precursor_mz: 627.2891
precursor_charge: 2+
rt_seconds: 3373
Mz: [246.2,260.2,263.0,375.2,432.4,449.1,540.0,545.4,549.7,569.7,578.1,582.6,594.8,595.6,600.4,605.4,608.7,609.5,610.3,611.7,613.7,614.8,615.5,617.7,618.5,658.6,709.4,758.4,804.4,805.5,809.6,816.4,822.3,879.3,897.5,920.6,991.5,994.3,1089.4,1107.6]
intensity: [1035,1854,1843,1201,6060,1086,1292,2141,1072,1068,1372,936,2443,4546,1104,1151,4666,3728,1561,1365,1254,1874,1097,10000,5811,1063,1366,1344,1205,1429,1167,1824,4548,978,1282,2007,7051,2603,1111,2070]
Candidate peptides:
#1 DM[+15.9949]ADM[+15.9949]LLGDIK, very strong, 99%
Monoisotopic mass: 1252.5679 Da; Mass error: -3.4 ppm; Backbone bonds with an ion: 10 of 10; Observed mass: 1252.564 Da; Residues whose order the peaks leave open: none
Explained peaks:
y(2)	260.2
b(2)	263.0
y(3)	375.2
y(4)	432.4
b(4)	449.1
y(5)	545.4
y(10)++	569.7
b(5)-H2O	578.1
y(6)	658.6
b(6)	709.4
b(7)-H2O	804.4
y(7)	805.5
b(7)	822.3
b(8)	879.3
y(8)	920.6
y(9)	991.5
b(9)	994.3
b(10)-H2O	1089.4
b(10)	1107.6

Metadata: Sample organism: Bacteroides thetaiotaomicron. Experimental condition: strain: 3731. Protease for the digest: trypsin. The spectra come from LTQ Orbitrap Classic, and fragmentation was by CID. MS2 resolution: low (0.5 m/z tolerance).